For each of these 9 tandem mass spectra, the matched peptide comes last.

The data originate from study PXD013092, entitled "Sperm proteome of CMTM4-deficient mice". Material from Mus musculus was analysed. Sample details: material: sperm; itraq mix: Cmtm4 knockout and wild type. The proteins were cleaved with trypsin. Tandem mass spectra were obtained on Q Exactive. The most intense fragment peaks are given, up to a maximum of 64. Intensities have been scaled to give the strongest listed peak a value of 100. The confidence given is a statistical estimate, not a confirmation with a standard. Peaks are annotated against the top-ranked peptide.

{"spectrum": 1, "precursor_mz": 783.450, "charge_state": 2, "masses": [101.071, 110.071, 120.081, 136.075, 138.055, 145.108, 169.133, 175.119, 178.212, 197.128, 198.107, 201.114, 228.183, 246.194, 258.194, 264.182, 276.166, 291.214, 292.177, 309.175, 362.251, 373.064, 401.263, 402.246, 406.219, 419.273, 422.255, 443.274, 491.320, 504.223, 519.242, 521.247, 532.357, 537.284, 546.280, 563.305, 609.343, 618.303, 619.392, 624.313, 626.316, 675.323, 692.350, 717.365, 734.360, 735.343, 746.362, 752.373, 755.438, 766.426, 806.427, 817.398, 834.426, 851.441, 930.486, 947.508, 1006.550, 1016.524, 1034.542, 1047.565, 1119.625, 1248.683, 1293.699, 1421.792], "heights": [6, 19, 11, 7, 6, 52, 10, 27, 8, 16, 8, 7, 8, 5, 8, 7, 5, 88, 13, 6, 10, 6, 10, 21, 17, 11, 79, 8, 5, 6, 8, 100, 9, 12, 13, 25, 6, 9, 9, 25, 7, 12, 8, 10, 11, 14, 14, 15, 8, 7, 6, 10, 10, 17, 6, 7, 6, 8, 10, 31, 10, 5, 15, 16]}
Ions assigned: 291.214 is y1 +K(+144.10), 419.273 is y2 +Q, 532.357 is y3 +I, 619.392 is y4 +S, 563.305 is b3 +(+144.10)-RFD, 692.350 is b4 +E, 834.426 is b6 +AA, 947.508 is b7 +L, 1034.542 is b8 +S, 401.263 is y2-H2O, 402.246 is y2-NH3, 546.280 is b3-NH3, 675.323 is b4-NH3, 746.362 is b5-NH3, 817.398 is b6-NH3, 930.486 is b7-NH3, 1016.524 is b8-H2O, 806.427 is a6, 1006.550 is a8, 101.071 is Imm-Q, 120.081 is Imm-F, 145.108 is intact tag
Candidate peptides:
1) (+144.10)-RFDEAALSIQK(+144.10) | 99%

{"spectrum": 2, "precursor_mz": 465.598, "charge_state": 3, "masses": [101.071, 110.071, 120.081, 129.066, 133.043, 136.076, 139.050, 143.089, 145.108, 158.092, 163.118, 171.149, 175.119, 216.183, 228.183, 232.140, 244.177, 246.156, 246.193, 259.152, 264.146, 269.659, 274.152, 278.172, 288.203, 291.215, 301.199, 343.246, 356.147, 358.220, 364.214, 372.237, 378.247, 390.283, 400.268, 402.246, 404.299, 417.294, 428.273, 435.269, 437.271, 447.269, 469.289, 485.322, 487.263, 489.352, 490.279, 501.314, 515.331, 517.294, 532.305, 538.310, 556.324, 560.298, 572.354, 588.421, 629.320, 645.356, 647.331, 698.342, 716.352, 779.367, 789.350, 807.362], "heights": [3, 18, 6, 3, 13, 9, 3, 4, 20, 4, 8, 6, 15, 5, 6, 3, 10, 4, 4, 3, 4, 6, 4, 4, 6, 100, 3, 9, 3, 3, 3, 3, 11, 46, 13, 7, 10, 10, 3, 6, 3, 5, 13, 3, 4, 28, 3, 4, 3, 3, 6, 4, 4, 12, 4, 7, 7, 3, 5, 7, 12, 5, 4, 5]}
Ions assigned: 291.215 is y1 +K(+144.10), 390.283 is y2 +V, 489.352 is y3 +V, 588.421 is y4 +V, 244.177 is b1 +(+144.10)-V, 343.246 is b2 +V, 400.268 is b3 +G, 560.298 is b4 +C(+57.02), 647.331 is b5 +S, 807.362 is b6 +C(+57.02), 629.320 is b5-H2O, 789.350 is b6-H2O, 216.183 is a1, 532.305 is a4, 779.367 is a6, 133.043 is Imm-C(cam), 145.108 is intact tag
Candidate peptides:
1) (+144.10)-VVGC(+57.02)SC(+57.02)VVVK(+144.10) | 99%

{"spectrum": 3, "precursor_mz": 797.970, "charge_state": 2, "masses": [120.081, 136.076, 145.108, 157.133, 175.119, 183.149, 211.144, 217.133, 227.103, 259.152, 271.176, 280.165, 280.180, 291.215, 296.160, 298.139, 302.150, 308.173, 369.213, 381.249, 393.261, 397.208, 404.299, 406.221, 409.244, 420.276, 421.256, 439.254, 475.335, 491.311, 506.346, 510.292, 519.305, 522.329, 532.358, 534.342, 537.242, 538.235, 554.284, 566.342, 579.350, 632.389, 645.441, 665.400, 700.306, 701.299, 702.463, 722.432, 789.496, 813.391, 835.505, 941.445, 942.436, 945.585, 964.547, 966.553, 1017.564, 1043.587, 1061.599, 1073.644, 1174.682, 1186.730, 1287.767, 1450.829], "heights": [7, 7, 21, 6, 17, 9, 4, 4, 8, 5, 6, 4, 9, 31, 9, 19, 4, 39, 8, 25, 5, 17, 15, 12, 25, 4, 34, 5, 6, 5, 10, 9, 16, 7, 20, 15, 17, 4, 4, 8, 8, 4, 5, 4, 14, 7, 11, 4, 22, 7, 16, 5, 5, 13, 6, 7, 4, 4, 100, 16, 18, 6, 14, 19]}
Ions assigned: 175.119 is y1 +R, 665.400 is y5, 835.505 is y7 +AV, 964.547 is y8 +E, 1061.599 is y9 +P, 1174.682 is y10 +L, 1287.767 is y11 +L, 308.173 is b1 +(+144.10)-Y, 421.256 is b2 +L, 534.342 is b3 +L, 271.176 is y2-NH3, 1043.587 is y9-H2O, 280.180 is a1, 393.261 is a2, 506.346 is a3, 183.149 is internal LP-CO, 211.144 is internal LP, 227.103 is internal PE, 298.139 is internal PEA, 397.208 is internal PEAV, 510.292 is internal PEAVI, 136.076 is Imm-Y, 145.108 is intact tag
Candidate peptides:
1) (+144.10)-YLLPEAVITYIR | 99%

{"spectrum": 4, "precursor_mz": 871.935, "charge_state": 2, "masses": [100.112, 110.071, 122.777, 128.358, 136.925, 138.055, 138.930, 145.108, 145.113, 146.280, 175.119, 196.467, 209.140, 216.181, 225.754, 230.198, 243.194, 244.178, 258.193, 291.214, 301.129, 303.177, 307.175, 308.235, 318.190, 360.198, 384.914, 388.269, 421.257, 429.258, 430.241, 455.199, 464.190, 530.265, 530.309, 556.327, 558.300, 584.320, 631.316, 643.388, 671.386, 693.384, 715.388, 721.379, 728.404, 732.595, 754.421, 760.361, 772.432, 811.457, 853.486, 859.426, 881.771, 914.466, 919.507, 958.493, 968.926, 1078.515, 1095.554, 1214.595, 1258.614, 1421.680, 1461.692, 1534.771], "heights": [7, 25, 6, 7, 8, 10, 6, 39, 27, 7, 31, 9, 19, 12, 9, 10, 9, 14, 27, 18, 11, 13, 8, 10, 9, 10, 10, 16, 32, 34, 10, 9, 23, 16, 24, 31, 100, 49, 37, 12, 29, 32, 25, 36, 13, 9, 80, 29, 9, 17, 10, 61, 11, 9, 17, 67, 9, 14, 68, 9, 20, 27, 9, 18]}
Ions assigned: 175.119 is y1 +R, 303.177 is y3 +GA, 258.193 is b1 +(+144.10)-I, 421.257 is b2 +Y, 584.320 is b3 +Y, 721.379 is b4 +H, 919.507 is b6 +VV, 530.265 is y6-CH4SO, 631.316 is y7-CH4SO, 760.361 is y8-CH4SO, 859.426 is y9-CH4SO, 958.493 is y10-CH4SO, 1095.554 is y11-CH4SO, 1258.614 is y12-CH4SO, 1421.680 is y13-CH4SO, 230.198 is a1, 556.327 is a3, 693.384 is a4, 110.071 is Imm-H, 145.108 is intact tag
Candidate peptides:
1) (+144.10)-IYYHVVETGSM(+15.99)GAR | 99%

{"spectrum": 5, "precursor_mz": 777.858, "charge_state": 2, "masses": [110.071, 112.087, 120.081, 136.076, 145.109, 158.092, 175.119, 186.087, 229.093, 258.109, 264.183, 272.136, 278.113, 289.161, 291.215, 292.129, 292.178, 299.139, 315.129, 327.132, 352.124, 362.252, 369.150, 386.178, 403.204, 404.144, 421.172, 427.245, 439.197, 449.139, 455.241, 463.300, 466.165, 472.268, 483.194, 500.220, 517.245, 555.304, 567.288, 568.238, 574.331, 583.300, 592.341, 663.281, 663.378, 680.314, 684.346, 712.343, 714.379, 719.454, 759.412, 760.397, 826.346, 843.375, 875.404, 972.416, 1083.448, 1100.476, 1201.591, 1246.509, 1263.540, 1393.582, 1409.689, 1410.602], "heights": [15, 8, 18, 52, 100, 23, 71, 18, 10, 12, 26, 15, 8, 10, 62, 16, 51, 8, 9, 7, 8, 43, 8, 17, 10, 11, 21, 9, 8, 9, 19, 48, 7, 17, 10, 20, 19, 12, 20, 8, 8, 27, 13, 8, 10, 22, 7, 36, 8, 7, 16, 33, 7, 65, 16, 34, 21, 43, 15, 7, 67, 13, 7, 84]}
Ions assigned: 175.119 is y1 +R, 289.161 is y2 +N, 403.204 is y3 +N, 517.245 is y4 +N, 680.314 is y5 +Y, 843.375 is y6 +Y, 972.416 is y7 +E, 1100.476 is y8 +Q, 1263.540 is y9 +Y, 292.178 is b1 +(+144.10)-F, 455.241 is b2 +Y, 583.300 is b3 +Q, 712.343 is b4 +E, 875.404 is b5 +Y, 158.092 is y1-NH3, 272.136 is y2-NH3, 386.178 is y3-NH3, 500.220 is y4-NH3, 663.281 is y5-NH3, 826.346 is y6-NH3, 1083.448 is y8-NH3, 1246.509 is y9-NH3, 264.183 is a1, 427.245 is a2, 555.304 is a3, 684.346 is a4, 229.093 is internal NN, 258.109 is internal QE, 278.113 is internal YN, 292.129 is internal YQ, 299.139 is internal YY-CO, 327.132 is internal YY, 421.172 is internal YQE, 112.087 is Imm-R-NH3, 120.081 is Imm-F, 136.076 is Imm-Y, 145.109 is intact tag
Candidate peptides:
1) (+144.10)-FYQEYYNNNR | 99%

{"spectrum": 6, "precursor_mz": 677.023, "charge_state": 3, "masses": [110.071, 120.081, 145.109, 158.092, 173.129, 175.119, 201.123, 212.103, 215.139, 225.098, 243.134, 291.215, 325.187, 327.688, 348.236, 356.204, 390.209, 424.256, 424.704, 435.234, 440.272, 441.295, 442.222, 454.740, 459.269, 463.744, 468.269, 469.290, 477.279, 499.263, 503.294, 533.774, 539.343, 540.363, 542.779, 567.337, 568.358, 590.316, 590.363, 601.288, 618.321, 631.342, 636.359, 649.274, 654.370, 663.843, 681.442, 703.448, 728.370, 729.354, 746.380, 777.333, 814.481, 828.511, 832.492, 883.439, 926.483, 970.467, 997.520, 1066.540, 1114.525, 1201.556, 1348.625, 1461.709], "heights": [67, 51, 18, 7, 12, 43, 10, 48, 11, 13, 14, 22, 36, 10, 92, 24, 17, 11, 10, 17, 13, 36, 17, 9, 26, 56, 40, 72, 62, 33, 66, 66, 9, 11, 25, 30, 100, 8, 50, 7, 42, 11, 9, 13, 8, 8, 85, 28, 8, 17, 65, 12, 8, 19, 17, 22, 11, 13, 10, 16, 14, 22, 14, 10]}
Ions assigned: 175.119 is y1 +R, 390.209 is y3 +SQ, 503.294 is y4 +L, 618.321 is y5 +D, 746.380 is y6 +Q, 883.439 is y7 +H, 442.222 is y7^2, 970.467 is y8 +S, 1114.525 is y10 +GS, 1201.556 is y11 +S, 601.288 is y11^2, 1348.625 is y12 +F, 1461.709 is y13 +L, 356.204 is b2 +(+144.10)-PN, 469.290 is b3 +I, 568.358 is b4 +V, 681.442 is b5 +L, 828.511 is b6 +F, 158.092 is y1-NH3, 728.370 is y6-H2O, 729.354 is y6-NH3, 441.295 is a3, 540.363 is a4, 173.129 is internal LS-CO, 201.123 is internal LS, 225.098 is internal SH, 110.071 is Imm-H, 120.081 is Imm-F, 145.109 is intact tag
Candidate peptides:
1) (+144.10)-PNIVLFSGSSHQDLSQR | 99%

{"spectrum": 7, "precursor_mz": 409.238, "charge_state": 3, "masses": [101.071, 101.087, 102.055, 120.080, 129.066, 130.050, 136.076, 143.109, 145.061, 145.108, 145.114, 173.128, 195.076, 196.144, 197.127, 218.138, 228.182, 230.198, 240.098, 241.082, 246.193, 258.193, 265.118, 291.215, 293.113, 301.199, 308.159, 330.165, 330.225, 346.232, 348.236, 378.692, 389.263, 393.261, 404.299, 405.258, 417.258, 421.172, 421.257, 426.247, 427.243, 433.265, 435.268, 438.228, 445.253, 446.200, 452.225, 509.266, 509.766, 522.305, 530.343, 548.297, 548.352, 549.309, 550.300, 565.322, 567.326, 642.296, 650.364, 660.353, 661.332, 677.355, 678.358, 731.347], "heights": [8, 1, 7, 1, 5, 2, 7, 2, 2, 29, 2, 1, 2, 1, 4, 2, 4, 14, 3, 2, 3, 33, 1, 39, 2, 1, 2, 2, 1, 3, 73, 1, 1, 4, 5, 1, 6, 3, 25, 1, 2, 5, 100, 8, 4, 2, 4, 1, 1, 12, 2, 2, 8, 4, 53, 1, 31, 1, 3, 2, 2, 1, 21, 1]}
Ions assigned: 291.215 is y1 +K(+144.10), 348.236 is y2 +G, 435.268 is y3 +S, 218.138 is y3^2, 548.352 is y4 +L, 258.193 is b1 +(+144.10)-L, 421.257 is b2 +Y, 550.300 is b3 +E, 678.358 is b4 +Q, 330.225 is y2-H2O, 417.258 is y3-H2O, 530.343 is y4-H2O, 660.353 is b4-H2O, 661.332 is b4-NH3, 230.198 is a1, 393.261 is a2, 522.305 is a3, 650.364 is a4, 145.061 is internal SG, 265.118 is internal YE-CO, 293.113 is internal YE, 421.172 is internal YEQ, 101.071 is Imm-Q, 102.055 is Imm-E, 136.076 is Imm-Y, 145.108 is intact tag
Candidate peptides:
1) (+144.10)-LYEQLSGK(+144.10) | 99%

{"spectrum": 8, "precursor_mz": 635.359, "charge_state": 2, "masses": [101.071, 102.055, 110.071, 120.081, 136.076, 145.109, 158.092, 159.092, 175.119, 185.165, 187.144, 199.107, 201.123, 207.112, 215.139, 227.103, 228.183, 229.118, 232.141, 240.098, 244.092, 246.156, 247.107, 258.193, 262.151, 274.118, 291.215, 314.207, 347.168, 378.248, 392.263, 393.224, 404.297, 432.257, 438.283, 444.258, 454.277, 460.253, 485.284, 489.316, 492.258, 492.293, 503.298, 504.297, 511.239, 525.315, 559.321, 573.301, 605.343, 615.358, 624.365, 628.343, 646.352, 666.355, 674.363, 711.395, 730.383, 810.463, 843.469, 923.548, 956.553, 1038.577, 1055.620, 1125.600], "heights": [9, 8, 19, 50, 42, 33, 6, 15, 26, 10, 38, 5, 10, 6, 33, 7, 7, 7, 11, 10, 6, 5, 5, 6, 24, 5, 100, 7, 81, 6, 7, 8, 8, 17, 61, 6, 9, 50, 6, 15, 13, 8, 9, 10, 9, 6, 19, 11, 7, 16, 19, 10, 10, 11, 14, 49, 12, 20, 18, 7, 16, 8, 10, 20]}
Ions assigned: 291.215 is y1 +K(+144.10), 438.283 is y2 +F, 624.365 is y3 +W, 711.395 is y4 +S, 810.463 is y5 +V, 923.548 is y6 +L, 1038.577 is y7 +D, 232.141 is b1 +(+144.10)-S, 347.168 is b2 +D, 460.253 is b3 +L, 559.321 is b4 +V, 646.352 is b5 +S, 628.343 is b5-H2O, 432.257 is a3, 201.123 is internal DL-CO, 229.118 is internal DL, 274.118 is internal SW, 120.081 is Imm-F, 159.092 is Imm-W, 145.109 is intact tag
Candidate peptides:
1) (+144.10)-SDLVSWFK(+144.10) | 99%

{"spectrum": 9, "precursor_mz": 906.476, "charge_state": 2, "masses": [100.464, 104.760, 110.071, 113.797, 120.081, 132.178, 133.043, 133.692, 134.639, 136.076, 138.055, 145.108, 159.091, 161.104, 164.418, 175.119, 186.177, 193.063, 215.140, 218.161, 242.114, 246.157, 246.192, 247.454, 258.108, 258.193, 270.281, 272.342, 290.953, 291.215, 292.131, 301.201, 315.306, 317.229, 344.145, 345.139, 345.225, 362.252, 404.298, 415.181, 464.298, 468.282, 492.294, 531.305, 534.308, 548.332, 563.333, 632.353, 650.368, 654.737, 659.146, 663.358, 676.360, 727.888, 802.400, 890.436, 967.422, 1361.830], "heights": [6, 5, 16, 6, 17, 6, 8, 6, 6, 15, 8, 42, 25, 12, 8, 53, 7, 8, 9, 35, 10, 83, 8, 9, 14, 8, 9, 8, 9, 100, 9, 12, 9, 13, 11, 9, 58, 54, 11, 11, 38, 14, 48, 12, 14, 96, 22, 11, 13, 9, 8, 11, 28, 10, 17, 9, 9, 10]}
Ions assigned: 291.215 is y1 +K(+144.10), 362.252 is y2 +A, 548.332 is y3 +W, 663.358 is y4 +D, 246.157 is b1 +(+144.10)-T, 345.225 is b2 +V, 492.294 is b3 +F, 563.333 is b4 +A, 650.368 is b5 +S, 531.305 is y3-NH3, 632.353 is b5-H2O, 890.436 is b7-NH3, 218.161 is a1, 317.229 is a2, 464.298 is a3, 258.108 is internal EQ, 345.139 is internal SEQ, 120.081 is Imm-F, 159.091 is Imm-W, 145.108 is intact tag
Candidate peptides:
1) (+144.10)-TVFASEQELDWAK(+144.10) | 99%